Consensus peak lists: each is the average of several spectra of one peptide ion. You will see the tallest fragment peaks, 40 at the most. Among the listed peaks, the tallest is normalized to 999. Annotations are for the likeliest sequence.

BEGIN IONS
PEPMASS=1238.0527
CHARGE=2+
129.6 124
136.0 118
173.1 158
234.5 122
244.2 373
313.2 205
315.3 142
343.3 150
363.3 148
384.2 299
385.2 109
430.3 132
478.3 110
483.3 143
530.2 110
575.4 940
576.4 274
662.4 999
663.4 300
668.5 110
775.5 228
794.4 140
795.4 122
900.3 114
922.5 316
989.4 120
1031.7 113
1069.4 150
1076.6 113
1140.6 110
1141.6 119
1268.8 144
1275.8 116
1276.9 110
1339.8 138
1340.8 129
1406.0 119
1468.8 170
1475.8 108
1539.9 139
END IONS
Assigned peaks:
| m/z | ion |
|---|---|
| 363.3 | y3 +ESK |
| 478.3 | y4 +D |
| 575.4 | y5 +P |
| 662.4 | y6 +S |
| 775.5 | y7 +L |
| 922.5 | y8 +F |
| 1069.4 | y9 +M(ox) |
| 1140.6 | y10 +A |
| 1268.8 | y11 +Q |
| 1339.8 | y12 +A |
| 1468.8 | y13 +E |
| 1539.9 | y14 +A |
| 173.1 | b2 +DG |
| 244.2 | b3 +A |
| 343.3 | b4 +V |
| 430.3 | b5 +S |
| 483.3 | b6-H2O |
| 668.5 | b8-H2O |
| 989.4 | b11-H2O |
| 315.3 | a4 |
| 576.4 | y5 isotope |
| 663.4 | y6 isotope |
| 1340.8 | y12 isotope |
Rank 1: DGAVSAQGSYAEAQAM(ox)FLSPDESK
Estimated probability: 99%
Explained intensity: 71%
Backbone bonds with an ion: 16 of 23
Stretches of unproven order: D1-G2, A6-Y10, E22-K24

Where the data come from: Sample source (organism): Zea mays. Peptides were fragmented with HCD. MS2 resolution: low (0.5 m/z tolerance).